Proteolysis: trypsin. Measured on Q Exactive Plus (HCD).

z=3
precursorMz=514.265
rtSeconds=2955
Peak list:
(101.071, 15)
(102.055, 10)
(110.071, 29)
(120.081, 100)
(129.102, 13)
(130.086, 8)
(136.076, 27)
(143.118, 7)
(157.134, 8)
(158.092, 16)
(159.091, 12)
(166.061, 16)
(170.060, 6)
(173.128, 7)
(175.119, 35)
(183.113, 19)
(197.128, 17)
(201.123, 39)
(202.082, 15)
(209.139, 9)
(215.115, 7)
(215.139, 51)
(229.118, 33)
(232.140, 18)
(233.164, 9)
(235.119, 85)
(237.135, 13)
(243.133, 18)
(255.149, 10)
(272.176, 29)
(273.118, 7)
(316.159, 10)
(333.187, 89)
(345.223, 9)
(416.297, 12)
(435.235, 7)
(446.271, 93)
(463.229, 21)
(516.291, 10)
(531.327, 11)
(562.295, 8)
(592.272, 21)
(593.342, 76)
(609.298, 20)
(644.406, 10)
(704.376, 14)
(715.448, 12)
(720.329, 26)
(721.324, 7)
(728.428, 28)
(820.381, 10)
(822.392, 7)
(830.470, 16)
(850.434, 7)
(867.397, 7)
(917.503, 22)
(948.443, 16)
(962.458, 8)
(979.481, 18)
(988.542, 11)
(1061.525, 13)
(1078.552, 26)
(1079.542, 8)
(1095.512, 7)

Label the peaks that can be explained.
y1 at 175.119, y2 at 232.140, y3 at 333.187, y4 at 446.271, y5 at 593.342, y7 at 850.434, y8 at 979.481, y9 at 1078.552, b2 at 229.118, b4 at 463.229, b5 at 562.295, b7 at 820.381, b8 at 948.443, b9 at 1095.512, y1-NH3 at 158.092, y2-NH3 at 215.115, y3-NH3 at 316.159, y6-NH3 at 704.376, y8-NH3 at 962.458, y9-NH3 at 1061.525, a2 at 201.123, a4 at 435.235, int. LT-H2O at 197.128, int. HV-CO at 209.139, int. LT at 215.139, int. PH at 235.119, int. HV at 237.135, int. PHVEE at 592.272, int. PHVEEQ at 720.329, Q immonium at 101.071, E immonium at 102.055, H immonium at 110.071, F immonium at 120.081

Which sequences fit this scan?
IDPHVEEQFLTGR, almost certain